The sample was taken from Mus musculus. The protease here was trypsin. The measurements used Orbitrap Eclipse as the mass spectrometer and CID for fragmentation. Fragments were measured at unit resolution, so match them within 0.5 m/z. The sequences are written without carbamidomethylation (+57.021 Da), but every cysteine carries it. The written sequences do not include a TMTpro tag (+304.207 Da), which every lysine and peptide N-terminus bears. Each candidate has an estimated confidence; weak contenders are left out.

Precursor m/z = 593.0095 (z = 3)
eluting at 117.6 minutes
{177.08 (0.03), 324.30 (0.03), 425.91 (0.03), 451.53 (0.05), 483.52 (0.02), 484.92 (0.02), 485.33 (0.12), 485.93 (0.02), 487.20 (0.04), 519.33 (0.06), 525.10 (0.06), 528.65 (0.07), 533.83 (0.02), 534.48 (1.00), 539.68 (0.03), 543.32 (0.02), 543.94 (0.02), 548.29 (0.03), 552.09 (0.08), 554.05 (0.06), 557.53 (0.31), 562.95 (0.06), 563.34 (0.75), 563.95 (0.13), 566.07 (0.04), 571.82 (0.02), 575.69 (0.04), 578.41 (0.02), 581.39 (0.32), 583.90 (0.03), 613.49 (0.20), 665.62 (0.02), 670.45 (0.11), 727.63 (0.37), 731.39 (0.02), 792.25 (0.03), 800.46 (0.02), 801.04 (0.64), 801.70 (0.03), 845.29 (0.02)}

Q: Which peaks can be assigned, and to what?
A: 177.08 is y2, 552.09 is y5, 425.91 is b2(2+), 483.52 is b3(2+), 613.49 is b5(2+), 670.45 is b6(2+), 727.63 is b7(2+), 801.04 is b8(2+)

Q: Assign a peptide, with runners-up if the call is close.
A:
1) LKDFLNNFSA - confident

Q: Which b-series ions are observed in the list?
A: b2, b3, b5, b6, b7 and b8.

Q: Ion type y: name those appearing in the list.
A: y2 and y5.

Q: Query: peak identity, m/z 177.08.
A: Assignment for m/z 177.08: y2, i.e. the last 2 residues (SA), charge 1+.